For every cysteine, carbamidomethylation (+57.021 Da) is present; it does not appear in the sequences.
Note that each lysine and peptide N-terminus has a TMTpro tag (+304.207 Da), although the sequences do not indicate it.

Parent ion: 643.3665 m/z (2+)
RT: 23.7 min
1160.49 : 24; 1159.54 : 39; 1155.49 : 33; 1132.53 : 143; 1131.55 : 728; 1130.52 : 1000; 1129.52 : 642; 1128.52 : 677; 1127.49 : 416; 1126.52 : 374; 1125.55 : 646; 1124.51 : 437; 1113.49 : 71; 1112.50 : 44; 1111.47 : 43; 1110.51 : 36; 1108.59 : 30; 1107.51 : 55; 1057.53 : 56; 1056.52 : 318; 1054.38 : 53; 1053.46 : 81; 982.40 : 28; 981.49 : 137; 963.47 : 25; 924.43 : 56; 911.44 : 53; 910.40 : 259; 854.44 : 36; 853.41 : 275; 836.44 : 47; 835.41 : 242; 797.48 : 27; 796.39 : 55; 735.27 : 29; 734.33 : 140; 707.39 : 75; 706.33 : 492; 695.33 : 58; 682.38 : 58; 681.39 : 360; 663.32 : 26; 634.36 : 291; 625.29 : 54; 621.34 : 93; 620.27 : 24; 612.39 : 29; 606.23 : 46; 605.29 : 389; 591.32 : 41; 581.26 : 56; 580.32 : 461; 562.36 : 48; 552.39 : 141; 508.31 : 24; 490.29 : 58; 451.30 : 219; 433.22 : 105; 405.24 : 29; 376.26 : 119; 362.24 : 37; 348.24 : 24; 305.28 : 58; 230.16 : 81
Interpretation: AGGDETK
Match probability: 70%
Other candidates: GAGTDEK 20%
More than one sequence is compatible with the scan.
Peaks accounted for (top candidate):
348.24: a1
376.26: b1
405.24: a2
433.22: b2
451.30: y1
490.29: b3
552.39: y2
605.29: b4
606.23: b4 iso1
634.36: precursor-H2O 2+
663.32: y3-H2O
681.39: y3
682.38: y3 iso1
734.33: b5
735.27: b5 iso1
796.39: y4
797.48: y4 iso1
835.41: b6
853.41: y5
854.44: y5 iso1
910.40: y6
911.44: y6 iso1

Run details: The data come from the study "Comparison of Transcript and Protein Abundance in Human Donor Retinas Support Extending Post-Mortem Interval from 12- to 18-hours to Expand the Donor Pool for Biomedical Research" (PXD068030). Derived from Homo sapiens. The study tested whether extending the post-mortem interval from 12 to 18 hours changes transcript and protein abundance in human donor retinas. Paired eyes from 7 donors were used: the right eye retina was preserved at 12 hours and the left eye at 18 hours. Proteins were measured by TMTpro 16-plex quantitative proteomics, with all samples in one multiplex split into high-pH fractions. The sample: material: retina (macular punch inferior to fovea); mixed in multiplex: post-mortem interval 12 h and 18 h, 7 donors; fraction: high pH fraction 20% acetonitrile. Enzyme used for proteolysis: trypsin. Acquisition: CID on Orbitrap Eclipse. MS2 resolution: low (0.5 m/z tolerance).